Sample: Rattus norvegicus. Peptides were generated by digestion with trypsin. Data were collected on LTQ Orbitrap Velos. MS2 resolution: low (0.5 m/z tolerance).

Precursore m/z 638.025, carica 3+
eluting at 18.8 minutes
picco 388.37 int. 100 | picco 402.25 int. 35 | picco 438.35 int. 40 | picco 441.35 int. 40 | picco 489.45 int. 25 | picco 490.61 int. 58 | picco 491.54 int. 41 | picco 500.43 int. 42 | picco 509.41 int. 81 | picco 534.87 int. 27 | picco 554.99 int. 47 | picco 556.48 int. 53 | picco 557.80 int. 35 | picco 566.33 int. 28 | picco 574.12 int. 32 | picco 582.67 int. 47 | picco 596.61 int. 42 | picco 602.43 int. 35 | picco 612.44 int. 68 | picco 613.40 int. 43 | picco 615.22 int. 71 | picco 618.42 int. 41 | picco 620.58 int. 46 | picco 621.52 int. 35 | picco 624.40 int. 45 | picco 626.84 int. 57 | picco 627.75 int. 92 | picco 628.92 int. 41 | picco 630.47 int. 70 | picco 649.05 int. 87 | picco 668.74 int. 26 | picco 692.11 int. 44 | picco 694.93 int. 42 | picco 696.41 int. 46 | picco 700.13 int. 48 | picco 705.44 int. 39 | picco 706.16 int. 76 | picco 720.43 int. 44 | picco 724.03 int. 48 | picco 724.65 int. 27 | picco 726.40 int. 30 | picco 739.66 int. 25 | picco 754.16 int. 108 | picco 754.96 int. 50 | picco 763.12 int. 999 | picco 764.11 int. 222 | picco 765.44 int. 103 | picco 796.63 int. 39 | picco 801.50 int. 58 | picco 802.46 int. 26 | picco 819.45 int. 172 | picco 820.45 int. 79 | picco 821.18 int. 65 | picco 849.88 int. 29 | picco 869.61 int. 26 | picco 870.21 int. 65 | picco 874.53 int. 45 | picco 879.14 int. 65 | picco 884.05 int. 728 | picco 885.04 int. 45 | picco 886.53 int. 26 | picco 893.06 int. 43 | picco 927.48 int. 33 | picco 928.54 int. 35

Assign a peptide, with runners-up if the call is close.
RAIVVGERTEGGALDLQK [confident]

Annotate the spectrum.
388.37 is y3, 649.05 is b13²⁺, 754.16 is b15-H2O²⁺, 763.12 is b15²⁺, 801.50 is y8, 802.46 is y8 13C, 819.45 is b16²⁺

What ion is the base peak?
The signal at m/z 763.12 is annotated b15²⁺: the first 15 residues (RAIVVGERTEGGALD), charge 2+.